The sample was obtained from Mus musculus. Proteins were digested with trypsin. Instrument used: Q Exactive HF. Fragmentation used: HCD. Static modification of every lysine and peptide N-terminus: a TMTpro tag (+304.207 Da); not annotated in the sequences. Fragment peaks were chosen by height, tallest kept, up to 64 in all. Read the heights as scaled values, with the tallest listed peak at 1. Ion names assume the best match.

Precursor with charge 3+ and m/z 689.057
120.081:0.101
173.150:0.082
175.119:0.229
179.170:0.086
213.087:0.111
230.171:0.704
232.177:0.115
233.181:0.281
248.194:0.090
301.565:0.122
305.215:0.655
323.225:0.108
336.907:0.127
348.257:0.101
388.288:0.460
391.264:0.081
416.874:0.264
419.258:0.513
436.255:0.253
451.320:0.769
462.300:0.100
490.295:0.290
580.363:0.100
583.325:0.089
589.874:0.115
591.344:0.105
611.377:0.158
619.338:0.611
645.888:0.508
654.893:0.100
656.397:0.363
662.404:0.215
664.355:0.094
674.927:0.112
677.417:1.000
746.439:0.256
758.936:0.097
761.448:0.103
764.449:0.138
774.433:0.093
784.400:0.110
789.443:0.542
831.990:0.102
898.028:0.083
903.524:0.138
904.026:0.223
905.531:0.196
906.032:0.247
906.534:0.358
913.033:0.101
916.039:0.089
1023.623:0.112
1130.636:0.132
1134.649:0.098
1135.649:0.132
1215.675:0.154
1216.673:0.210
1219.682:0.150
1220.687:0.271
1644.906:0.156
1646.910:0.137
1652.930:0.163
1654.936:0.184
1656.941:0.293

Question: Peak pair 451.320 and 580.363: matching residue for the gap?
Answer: Gap 129.043: glutamate (E), residue mass 129.043.

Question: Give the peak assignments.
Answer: [(451.320, "y1+"), (580.363, "y2+"), (677.417, "y3+"), (1646.910, "y9+"), (419.258, "b1+"), (490.295, "b2+"), (619.338, "b3+"), (789.443, "b5+"), (611.377, "b6++"), (746.439, "y4-H3PO4+"), (589.874, "y5-H3PO4++"), (674.927, "y7-H3PO4++"), (645.888, "b7-H3PO4++"), (758.936, "b9-H3PO4++"), (391.264, "a1+"), (462.300, "a2+"), (591.344, "a3+"), (761.448, "a5+"), (656.397, "prec-H3PO4+++"), (305.215, "cleaved tag")]

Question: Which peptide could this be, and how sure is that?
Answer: NAEAVKS[Phospho]PEK, probability 0.99